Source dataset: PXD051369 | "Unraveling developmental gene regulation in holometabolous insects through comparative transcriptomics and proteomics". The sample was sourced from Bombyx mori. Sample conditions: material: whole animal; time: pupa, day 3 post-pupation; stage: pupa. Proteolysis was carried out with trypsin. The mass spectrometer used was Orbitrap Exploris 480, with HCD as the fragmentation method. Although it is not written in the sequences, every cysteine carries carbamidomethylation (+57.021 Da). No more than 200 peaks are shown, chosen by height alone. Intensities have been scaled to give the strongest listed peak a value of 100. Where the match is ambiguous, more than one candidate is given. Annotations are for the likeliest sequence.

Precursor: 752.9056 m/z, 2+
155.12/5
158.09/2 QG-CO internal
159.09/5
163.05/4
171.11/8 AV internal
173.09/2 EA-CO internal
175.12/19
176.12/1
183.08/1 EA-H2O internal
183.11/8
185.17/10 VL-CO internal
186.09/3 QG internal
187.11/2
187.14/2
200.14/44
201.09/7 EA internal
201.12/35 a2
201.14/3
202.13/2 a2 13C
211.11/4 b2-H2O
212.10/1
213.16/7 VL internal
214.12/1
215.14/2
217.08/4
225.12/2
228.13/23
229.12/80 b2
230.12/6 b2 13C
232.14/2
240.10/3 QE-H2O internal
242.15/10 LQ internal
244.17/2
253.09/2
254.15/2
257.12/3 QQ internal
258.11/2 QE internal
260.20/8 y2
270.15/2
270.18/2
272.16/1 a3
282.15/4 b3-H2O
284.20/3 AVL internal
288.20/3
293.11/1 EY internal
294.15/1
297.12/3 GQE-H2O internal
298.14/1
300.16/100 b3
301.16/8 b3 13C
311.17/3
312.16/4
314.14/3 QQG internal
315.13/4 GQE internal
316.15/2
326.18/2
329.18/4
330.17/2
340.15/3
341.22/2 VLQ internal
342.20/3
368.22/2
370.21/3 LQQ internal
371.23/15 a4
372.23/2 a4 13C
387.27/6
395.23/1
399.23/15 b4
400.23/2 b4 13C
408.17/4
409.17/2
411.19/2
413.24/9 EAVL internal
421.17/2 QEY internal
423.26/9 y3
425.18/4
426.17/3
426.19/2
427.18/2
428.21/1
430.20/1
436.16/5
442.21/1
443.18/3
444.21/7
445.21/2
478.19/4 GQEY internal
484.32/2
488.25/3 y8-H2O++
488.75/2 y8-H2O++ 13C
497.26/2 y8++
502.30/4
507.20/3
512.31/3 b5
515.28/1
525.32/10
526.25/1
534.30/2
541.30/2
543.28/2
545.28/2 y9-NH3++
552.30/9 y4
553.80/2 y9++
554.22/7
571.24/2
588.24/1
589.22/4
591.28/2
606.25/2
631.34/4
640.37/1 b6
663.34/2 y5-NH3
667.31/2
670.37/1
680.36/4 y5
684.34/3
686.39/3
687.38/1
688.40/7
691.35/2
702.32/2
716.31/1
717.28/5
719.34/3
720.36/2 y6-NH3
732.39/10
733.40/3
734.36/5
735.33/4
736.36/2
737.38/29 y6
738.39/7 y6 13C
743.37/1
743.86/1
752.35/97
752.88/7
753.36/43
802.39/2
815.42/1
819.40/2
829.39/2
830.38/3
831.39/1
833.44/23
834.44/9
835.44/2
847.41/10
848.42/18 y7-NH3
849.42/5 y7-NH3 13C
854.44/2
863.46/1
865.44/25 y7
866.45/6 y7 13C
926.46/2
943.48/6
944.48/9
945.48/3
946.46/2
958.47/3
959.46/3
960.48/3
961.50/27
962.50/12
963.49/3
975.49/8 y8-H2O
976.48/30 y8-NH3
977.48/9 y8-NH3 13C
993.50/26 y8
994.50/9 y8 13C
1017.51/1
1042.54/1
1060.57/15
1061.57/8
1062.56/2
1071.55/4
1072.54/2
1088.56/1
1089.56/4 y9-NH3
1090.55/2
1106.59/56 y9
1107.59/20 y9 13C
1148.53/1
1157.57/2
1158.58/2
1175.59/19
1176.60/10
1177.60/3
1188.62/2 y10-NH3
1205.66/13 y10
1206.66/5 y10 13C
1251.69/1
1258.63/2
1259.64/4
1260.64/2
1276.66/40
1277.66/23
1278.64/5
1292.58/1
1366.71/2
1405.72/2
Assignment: VEAVLQQGQEYIK
Assignment confidence: 0.99
Other contenders: -
Elemental formula: C67H109N17O22
Monoisotopic mass: 1503.7933 Da
Precursor mass error: +2.2 ppm
Intensity explained: 48%
Likely also present: NLTDVQTTEDVIR [z=2] - y1 175.12, b2 228.13, y2 288.20, b3 329.18, y3 387.27, b4 444.21, y4 502.30, y5 631.34, y6 732.39, y7 833.44, y8 961.50, y9 1060.57, y10 1175.59